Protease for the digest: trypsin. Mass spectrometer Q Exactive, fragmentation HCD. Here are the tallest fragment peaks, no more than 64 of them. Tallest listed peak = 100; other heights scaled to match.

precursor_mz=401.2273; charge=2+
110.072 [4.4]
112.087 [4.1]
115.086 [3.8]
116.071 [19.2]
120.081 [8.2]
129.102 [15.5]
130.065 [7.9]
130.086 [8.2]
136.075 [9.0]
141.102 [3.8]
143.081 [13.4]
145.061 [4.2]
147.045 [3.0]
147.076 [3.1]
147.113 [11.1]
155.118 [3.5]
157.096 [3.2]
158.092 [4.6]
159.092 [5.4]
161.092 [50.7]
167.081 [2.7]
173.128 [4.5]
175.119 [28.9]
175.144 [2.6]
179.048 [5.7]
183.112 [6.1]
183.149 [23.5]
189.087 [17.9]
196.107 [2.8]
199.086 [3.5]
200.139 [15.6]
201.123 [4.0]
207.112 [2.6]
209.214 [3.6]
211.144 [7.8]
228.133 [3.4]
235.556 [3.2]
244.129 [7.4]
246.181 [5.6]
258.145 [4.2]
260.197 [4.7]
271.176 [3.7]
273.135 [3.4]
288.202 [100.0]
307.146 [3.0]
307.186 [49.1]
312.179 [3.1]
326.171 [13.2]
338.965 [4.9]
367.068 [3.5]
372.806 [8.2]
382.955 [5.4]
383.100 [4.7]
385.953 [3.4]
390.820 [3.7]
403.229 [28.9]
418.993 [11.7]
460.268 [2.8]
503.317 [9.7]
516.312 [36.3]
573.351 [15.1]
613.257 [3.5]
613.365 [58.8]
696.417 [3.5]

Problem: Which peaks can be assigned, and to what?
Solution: imm(R-NH3) at 112.087 | y1-NH3 at 158.092 | a2 at 161.092 | y1 at 175.119 | internal PL-CO at 183.149 | b2 at 189.087 | internal PL at 211.144 | a3 at 258.145 | y2-NH3 at 271.176 | y2 at 288.202 | y5^2+ at 307.186 | internal PLD at 326.171 | y3 at 403.229 | y4 at 516.312 | y5 at 613.365

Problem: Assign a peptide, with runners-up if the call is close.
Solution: TSPLDLR (95%)

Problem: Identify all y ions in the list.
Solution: y1, y2, y3, y4 and y5.

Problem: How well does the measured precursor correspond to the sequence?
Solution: m/z calculated: 401.2269. Resulting error: +1.0 ppm.